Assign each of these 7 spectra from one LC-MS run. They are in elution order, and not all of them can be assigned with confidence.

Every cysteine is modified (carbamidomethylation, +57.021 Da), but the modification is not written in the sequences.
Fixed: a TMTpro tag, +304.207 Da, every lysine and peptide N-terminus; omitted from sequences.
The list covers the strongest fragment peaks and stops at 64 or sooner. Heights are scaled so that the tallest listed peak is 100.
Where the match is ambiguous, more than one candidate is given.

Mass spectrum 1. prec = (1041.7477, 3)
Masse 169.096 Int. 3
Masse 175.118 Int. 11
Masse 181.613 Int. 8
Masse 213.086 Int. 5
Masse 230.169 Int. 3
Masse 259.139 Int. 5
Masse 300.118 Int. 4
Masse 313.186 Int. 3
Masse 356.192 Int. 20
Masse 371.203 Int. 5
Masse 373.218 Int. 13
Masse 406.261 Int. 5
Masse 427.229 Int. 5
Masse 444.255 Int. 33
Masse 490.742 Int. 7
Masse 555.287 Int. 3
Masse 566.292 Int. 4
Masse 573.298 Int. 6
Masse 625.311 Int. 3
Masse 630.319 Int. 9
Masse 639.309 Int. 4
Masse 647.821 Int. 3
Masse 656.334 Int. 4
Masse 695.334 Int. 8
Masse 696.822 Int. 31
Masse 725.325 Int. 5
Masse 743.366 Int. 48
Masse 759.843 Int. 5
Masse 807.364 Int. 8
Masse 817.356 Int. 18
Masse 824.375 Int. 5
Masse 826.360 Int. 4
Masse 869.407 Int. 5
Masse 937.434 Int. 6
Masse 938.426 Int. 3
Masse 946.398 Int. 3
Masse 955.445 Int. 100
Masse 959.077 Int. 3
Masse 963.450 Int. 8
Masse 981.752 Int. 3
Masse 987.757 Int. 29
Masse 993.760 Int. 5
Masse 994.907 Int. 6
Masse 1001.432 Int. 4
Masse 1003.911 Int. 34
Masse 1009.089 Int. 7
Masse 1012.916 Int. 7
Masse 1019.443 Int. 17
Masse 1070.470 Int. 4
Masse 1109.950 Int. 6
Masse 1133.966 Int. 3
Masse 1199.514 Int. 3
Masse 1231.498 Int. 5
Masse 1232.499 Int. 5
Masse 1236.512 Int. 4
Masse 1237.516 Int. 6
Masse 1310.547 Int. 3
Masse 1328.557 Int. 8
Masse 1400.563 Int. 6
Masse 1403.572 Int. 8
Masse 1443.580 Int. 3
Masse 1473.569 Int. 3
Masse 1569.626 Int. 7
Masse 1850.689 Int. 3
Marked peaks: {"175.118": "y1 +R", "373.218": "y3 +PT", "444.255": "y4 +A", "573.298": "y5 +E", "807.364": "y7 +SM(+15.99)", "1019.443": "y9 +PD", "406.261": "b1 +T", "566.292": "b2 +C", "695.334": "b3 +E", "824.375": "b4 +E", "490.742": "b5++ +R", "639.309": "b8++ +PAE", "696.822": "b9++ +D", "725.325": "b10++ +G", "259.139": "y2-NH3", "356.192": "y3-NH3", "427.229": "y4-NH3", "555.287": "y5-H2O", "656.334": "y6-CH4SO", "743.366": "y7-CH4SO", "955.445": "y9-CH4SO", "1001.432": "y9-H2O", "1070.470": "y10-CH4SO", "1199.514": "y11-CH4SO", "1328.557": "y12-CH4SO", "1443.580": "y13-CH4SO", "963.450": "b5-NH3", "759.843": "b11-H3PO4++", "817.356": "b12-H3PO4++", "946.398": "b14-H3PO4++", "1003.911": "b15-H3PO4++", "1109.950": "b17-H3PO4++", "1009.089": "prec-H3PO4+++", "169.096": "PA internal", "213.086": "DP internal", "300.118": "PDS internal"}
Putative IDs:
- TCEERPAEDGS(+79.97)DEEDPDSM(+15.99)EAPTR (99%)

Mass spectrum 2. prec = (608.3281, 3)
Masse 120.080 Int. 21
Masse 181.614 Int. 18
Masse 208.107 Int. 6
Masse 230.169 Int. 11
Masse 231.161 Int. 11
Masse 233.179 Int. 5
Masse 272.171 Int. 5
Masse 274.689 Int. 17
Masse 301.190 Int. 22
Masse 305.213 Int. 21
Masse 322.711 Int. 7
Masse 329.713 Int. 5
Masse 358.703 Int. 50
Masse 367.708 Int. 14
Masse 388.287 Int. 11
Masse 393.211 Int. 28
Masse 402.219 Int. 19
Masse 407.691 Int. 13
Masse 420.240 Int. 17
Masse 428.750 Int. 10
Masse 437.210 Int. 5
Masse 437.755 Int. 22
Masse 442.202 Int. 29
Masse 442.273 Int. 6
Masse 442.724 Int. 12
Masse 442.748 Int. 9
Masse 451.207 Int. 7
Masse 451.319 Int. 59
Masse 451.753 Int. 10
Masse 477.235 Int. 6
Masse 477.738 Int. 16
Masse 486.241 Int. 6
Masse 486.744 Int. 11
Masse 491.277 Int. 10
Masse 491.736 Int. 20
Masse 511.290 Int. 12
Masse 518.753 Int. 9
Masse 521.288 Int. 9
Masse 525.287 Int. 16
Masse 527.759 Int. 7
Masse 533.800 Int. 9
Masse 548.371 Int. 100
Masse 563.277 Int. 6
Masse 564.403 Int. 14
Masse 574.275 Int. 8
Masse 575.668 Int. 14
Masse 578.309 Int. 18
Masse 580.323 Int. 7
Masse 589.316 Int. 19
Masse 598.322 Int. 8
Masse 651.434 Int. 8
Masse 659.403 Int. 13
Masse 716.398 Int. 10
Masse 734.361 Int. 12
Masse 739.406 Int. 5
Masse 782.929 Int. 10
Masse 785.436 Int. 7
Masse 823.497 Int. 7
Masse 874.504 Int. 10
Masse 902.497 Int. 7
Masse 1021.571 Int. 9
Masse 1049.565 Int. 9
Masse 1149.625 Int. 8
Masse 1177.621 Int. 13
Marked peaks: {"451.319": "y1 +K", "548.371": "y2 +P", "274.689": "y2++", "823.497": "y4 +FQ", "231.161": "b1++ +R", "407.691": "b4++ +AS(+79.97)D", "451.207": "b5++ +S", "574.275": "b7++ +VF", "659.403": "y3-NH3", "301.190": "b3-H3PO4++", "716.398": "b4-H3PO4", "358.703": "b4-H3PO4++", "402.219": "b5-H3PO4++", "442.202": "b5-H2O++", "902.497": "b6-H3PO4", "451.753": "b6-H3PO4++", "491.736": "b6-H2O++", "1049.565": "b7-H3PO4", "525.287": "b7-H3PO4++", "1177.621": "b8-H3PO4", "589.316": "b8-H3PO4++", "575.668": "prec-H3PO4+++", "120.080": "Imm-F", "305.213": "tag ion"}
Putative IDs:
- RAS(+79.97)DSVFQPK (99%)

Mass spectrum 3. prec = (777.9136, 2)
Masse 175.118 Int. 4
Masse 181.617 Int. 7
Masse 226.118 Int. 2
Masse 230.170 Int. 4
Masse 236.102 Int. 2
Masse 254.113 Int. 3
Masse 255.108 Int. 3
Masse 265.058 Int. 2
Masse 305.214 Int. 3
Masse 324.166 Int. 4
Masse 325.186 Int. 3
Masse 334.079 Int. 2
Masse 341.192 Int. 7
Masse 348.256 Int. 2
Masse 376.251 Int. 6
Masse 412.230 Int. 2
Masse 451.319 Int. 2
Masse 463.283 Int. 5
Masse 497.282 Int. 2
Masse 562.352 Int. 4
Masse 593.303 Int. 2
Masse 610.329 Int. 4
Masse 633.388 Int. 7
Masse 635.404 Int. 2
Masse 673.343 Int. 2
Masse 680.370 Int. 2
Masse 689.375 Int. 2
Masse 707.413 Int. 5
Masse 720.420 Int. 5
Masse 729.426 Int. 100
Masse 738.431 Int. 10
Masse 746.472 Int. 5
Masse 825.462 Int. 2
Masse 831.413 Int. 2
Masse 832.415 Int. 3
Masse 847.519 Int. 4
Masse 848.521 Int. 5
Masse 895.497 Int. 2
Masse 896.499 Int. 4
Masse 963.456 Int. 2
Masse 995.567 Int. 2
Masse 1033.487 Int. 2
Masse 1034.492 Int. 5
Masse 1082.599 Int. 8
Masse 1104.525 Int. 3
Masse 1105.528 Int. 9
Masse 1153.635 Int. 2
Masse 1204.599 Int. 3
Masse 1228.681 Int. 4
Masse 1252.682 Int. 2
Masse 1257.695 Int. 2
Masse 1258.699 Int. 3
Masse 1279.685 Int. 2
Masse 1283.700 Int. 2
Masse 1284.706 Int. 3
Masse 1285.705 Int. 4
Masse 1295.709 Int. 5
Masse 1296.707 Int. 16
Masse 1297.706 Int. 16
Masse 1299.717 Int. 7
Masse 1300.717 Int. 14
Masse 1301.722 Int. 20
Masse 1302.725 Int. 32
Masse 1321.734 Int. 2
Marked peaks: {"175.118": "y1 +R", "376.251": "b1 +A", "463.283": "b2 +S", "562.352": "b3 +V", "633.388": "b4 +A", "746.472": "b5 +L", "847.519": "b6 +T", "341.192": "y3-H3PO4", "412.230": "y4-H3PO4", "610.329": "y6-H3PO4", "895.497": "y9-H3PO4", "348.256": "a1", "305.214": "tag ion"}
Putative IDs:
- ASVALTPTAPS(+79.97)R (90%)

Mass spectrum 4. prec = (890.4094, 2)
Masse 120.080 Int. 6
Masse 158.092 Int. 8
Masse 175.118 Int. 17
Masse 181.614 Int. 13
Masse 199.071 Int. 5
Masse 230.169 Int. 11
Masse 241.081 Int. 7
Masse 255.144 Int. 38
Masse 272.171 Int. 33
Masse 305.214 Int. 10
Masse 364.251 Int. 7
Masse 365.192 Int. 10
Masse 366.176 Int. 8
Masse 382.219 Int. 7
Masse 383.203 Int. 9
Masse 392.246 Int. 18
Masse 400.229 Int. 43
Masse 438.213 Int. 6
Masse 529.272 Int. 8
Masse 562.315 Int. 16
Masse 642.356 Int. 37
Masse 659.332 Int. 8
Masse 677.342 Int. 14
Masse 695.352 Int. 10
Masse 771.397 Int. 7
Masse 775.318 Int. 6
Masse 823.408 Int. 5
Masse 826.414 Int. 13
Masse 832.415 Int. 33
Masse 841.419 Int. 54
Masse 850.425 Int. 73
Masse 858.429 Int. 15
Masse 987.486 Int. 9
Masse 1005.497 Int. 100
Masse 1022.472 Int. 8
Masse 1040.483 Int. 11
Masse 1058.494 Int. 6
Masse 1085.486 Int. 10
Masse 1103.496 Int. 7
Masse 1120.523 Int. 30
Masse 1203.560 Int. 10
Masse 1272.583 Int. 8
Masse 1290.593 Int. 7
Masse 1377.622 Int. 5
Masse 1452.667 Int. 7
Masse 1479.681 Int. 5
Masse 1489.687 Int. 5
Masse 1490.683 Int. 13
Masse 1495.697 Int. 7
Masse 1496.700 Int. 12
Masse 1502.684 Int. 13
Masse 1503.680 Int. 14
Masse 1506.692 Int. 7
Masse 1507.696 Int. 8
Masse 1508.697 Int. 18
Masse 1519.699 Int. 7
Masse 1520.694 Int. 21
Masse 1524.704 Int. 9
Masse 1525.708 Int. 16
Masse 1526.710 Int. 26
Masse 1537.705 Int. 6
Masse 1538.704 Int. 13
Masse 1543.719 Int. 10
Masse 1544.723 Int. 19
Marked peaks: {"175.118": "y1 +R", "272.171": "y2 +P", "400.229": "y3 +Q", "529.272": "y4 +E", "642.356": "y5 +L", "771.397": "y6 +E", "858.429": "y7 +S", "1005.497": "y8 +F", "1120.523": "y9 +D", "392.246": "b1 +S", "775.318": "b4 +ST(+79.97)D", "158.092": "y1-NH3", "255.144": "y2-NH3", "382.219": "y3-H2O", "383.203": "y3-NH3", "987.486": "y8-H2O", "1103.496": "y9-NH3", "1203.560": "y10-H3PO4", "1290.593": "y11-H3PO4", "562.315": "b3-H3PO4", "677.342": "b4-H3PO4", "1040.483": "b7-H3PO4", "364.251": "a1", "841.419": "prec-H3PO4++", "120.080": "Imm-F", "305.214": "tag ion"}
Putative IDs:
- SST(+79.97)DFSELEQPR (75%)
- SS(+79.97)TDFSELEQPR (25%)
Too few site-determining ions to place the modification firmly.

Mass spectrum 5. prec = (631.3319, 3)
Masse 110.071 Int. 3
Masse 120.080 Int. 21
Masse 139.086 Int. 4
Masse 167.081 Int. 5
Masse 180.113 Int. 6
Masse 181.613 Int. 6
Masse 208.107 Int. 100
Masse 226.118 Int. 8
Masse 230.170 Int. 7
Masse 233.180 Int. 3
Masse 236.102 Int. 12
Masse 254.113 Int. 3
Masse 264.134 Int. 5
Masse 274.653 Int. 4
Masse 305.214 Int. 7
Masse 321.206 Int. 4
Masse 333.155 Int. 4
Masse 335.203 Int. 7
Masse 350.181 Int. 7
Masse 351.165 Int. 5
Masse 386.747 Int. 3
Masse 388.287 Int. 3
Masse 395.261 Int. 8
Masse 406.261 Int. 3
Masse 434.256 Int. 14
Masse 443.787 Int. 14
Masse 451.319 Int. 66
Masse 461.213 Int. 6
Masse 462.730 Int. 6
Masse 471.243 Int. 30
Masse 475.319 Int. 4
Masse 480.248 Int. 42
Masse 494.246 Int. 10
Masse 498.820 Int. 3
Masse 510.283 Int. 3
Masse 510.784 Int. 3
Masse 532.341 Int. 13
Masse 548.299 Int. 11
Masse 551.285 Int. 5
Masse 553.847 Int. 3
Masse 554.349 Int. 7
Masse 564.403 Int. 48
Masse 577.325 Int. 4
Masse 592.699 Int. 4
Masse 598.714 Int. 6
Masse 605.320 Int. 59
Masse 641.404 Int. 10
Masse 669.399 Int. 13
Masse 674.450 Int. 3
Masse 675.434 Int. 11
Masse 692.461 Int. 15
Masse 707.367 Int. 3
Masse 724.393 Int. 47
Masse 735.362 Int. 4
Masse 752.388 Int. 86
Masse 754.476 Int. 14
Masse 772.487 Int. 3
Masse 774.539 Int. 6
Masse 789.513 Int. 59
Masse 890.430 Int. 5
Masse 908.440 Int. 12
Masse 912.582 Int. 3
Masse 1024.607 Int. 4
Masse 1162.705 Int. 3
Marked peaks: {"451.319": "y1 +K", "564.403": "y2 +I", "692.461": "y3 +Q", "789.513": "y4 +P", "395.261": "y4++", "443.787": "y5++ +P", "434.256": "b1 +E", "548.299": "b2 +N", "605.320": "b3 +G", "752.388": "b4 +F", "674.450": "y3-H2O", "675.434": "y3-NH3", "772.487": "y4-NH3", "386.747": "y4-NH3++", "735.362": "b4-NH3", "908.440": "b6-H3PO4", "406.261": "a1", "577.325": "a3", "724.393": "a4", "226.118": "PQ internal", "120.080": "Imm-F", "305.214": "tag ion"}
Putative IDs:
- ENGFSS(+79.97)PPQIK (80%)
- ENGFS(+79.97)SPPQIK (20%)
Too few site-determining ions to place the modification firmly.

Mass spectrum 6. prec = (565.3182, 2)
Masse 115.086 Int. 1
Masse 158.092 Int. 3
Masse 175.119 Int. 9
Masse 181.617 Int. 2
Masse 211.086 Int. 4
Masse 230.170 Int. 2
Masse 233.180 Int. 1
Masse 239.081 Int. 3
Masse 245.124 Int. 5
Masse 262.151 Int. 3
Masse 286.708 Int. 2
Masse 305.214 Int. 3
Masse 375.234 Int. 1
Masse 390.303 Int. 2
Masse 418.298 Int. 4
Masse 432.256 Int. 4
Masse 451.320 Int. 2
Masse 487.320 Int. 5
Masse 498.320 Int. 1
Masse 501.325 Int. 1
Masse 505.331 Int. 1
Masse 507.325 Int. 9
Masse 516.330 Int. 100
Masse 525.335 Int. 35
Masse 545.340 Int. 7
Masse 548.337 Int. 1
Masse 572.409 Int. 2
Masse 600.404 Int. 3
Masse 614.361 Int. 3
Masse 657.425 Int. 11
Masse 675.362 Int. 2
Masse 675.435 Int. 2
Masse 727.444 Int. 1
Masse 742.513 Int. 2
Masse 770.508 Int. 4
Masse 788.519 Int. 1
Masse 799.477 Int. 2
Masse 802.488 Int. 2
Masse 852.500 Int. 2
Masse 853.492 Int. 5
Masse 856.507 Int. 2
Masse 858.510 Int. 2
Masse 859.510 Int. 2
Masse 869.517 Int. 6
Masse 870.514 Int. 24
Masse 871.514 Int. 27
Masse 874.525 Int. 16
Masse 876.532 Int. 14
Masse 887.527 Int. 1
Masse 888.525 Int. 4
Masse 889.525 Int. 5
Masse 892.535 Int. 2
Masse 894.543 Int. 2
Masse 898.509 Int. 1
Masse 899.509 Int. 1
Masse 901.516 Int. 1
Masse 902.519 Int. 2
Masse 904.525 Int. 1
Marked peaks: {"175.119": "y1 +R", "262.151": "y2 +S", "375.234": "y3 +L", "432.256": "y4 +G", "545.340": "y5 +L", "418.298": "b1 +L", "158.092": "y1-NH3", "245.124": "y2-NH3", "614.361": "y6-H3PO4", "487.320": "b2-H3PO4", "600.404": "b3-H3PO4", "657.425": "b4-H3PO4", "770.508": "b5-H3PO4", "390.303": "a1", "516.330": "prec-H3PO4++", "305.214": "tag ion"}
Putative IDs:
- LS(+79.97)LGLSR (90%)
- IS(+79.97)LGISR (10%)
The I/L forms fit the peaks equally well.

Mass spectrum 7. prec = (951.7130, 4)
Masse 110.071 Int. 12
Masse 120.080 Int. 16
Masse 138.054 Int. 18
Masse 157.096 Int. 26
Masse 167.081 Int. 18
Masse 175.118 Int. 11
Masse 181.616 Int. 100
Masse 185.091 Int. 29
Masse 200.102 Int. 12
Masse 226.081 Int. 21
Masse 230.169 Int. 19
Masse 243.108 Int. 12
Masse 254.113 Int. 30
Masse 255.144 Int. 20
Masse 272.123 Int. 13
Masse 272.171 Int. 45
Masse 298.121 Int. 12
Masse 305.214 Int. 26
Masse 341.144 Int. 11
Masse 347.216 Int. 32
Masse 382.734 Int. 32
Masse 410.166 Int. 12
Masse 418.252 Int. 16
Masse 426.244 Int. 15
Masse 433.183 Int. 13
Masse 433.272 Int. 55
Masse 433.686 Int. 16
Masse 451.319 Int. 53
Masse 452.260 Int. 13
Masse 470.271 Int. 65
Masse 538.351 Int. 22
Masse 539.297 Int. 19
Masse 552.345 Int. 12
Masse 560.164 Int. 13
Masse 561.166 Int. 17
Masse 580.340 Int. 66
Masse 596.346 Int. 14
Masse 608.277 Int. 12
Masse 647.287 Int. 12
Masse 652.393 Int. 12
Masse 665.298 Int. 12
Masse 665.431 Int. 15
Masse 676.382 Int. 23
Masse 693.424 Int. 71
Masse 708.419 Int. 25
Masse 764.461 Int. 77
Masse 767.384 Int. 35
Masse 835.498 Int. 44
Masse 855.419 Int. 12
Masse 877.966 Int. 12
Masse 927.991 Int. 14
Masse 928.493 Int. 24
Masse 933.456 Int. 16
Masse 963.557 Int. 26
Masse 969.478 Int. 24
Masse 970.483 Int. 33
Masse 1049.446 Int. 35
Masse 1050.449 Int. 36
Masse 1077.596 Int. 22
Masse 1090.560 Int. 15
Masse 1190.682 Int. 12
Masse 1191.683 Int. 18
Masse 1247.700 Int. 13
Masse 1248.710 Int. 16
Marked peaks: {"175.118": "y1 +R", "272.171": "y2 +P", "470.271": "y4 +PT", "433.183": "y7++ +PMS(+79.97)", "1049.446": "y9 +PS", "433.272": "b1 +Q", "580.340": "b2 +F", "693.424": "b3 +I", "764.461": "b4 +A", "835.498": "b5 +A", "963.557": "b6 +Q", "1077.596": "b7 +N", "1190.682": "b8 +L", "1247.700": "b9 +G", "927.991": "b16++", "255.144": "y2-NH3", "452.260": "y4-H2O", "539.297": "y5-H3PO4", "767.384": "y7-H3PO4", "1090.560": "b20-NH3++", "552.345": "a2", "665.431": "a3", "157.096": "SP-CO internal", "167.081": "SP-H2O internal", "185.091": "SP internal", "200.102": "AQ internal", "243.108": "QN internal", "254.113": "SSP-H2O internal", "272.123": "SSP internal", "110.071": "Imm-H", "120.080": "Imm-F", "305.214": "tag ion", "928.493": "b16++ 13C", "1050.449": "y9 13C", "1191.683": "b8 13C", "1248.710": "b9 13C"}
Putative IDs:
- QFIAAQNLGPASGHGTPASSPSSSSLPSPMS(+79.97)PTPR (85%)

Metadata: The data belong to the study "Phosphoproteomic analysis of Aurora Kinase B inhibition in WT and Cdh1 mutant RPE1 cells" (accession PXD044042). The analysed material came from Homo sapiens. Experimental condition: strain: RPE1; material: cells; tmt mix: wild type and Cdh1 mutant, barasertib and untreated. Proteins were digested with trypsin. Setup: Orbitrap Eclipse, HCD.